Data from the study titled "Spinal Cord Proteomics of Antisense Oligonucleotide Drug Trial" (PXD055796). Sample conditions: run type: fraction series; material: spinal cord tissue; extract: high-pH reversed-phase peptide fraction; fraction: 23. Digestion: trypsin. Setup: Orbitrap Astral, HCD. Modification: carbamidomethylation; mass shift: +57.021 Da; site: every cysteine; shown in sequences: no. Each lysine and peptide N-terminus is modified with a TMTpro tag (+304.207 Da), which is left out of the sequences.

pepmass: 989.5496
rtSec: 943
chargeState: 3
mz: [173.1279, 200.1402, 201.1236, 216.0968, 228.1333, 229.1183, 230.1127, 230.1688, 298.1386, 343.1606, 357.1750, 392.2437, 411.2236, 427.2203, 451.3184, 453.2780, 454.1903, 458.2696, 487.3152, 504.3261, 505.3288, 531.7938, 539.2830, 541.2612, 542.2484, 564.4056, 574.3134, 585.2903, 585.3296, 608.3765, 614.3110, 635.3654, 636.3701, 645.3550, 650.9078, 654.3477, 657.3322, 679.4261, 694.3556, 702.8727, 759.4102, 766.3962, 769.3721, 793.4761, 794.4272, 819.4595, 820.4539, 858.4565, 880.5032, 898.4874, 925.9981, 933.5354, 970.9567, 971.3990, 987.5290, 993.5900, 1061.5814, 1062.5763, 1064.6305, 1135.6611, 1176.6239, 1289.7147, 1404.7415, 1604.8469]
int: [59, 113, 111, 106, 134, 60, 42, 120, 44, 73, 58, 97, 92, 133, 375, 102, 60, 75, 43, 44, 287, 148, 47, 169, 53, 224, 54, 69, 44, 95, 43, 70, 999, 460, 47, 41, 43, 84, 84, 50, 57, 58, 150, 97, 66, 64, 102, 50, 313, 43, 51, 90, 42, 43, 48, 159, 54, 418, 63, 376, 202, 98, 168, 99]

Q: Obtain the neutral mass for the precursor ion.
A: That works out to 2965.627 Da: (m/z − 1.00728) × 3.

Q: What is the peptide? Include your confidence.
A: SLMPSLENLDLSQVAAISNDLK
ID confidence: 99%

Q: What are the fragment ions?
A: 173.1279 -> int. SL-CO; 200.1402 -> int. NL-CO; 201.1236 -> int. SL; 216.0968 -> int. SQ; 228.1333 -> int. NL; 229.1183 -> int. LD; 343.1606 -> int. NLD; 357.1750 -> int. LEN; 392.2437 -> b1; 427.2203 -> int. PSLE; 451.3184 -> y1; 487.3152 -> b2-H2O; 505.3288 -> b2; 541.2612 -> int. PSLEN; 564.4056 -> y2; 608.3765 -> a3; 636.3701 -> b3; 654.3477 -> int. PSLENL; 679.4261 -> y3; 793.4761 -> y4; 820.4539 -> b5; 880.5032 -> y5; 933.5354 -> b6; 993.5900 -> y6; 1062.5763 -> b7; 1064.6305 -> y7; 1135.6611 -> y8; 1176.6239 -> b8; 1289.7147 -> b9; 1404.7415 -> b10; 1604.8469 -> b12

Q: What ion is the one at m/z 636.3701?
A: It is b3 at m/z 636.3701: the first 3 residues (SLM), charge 1+.